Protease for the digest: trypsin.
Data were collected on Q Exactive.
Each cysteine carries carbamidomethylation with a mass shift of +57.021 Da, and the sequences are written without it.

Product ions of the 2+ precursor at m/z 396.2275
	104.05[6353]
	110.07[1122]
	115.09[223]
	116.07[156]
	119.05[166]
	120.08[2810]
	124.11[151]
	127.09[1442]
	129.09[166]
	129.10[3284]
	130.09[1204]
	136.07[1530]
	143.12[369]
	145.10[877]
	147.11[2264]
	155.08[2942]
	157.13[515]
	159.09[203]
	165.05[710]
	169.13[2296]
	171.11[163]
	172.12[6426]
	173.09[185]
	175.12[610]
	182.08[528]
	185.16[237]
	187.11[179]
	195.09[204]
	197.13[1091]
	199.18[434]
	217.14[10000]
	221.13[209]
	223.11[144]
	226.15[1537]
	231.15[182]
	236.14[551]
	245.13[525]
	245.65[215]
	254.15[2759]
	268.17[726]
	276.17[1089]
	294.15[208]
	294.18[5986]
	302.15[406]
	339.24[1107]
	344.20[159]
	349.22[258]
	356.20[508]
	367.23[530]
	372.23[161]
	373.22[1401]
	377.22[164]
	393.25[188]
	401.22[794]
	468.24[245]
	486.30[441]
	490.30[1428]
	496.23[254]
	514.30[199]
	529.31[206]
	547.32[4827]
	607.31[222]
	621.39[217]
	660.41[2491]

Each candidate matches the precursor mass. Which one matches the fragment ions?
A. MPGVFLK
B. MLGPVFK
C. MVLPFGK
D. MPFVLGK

Best fit: B
A count of matched b and y ions gives 2 for A, 9 for B, 3 for C and 2 for D.

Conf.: high, 99%
Labelled peaks: 104.05 (M immonium); 120.08 (F immonium); 127.09 (internal GP-28); 129.10 (y1-18); 130.09 (y1-17); 143.12 (internal LG-28); 147.11 (y1); 155.08 (internal GP); 169.13 (internal PV-28); 171.11 (internal LG); 197.13 (internal PV); 217.14 (a2); 245.13 (b2); 245.65 (y4^2+); 254.15 (internal GPV); 268.17 (internal LGP); 276.17 (y2-18); 294.18 (y2); 302.15 (b3); 344.20 (internal PVF); 367.23 (internal LGPV); 393.25 (y3); 401.22 (internal GPVF); 490.30 (y4); 547.32 (y5); 660.41 (y6)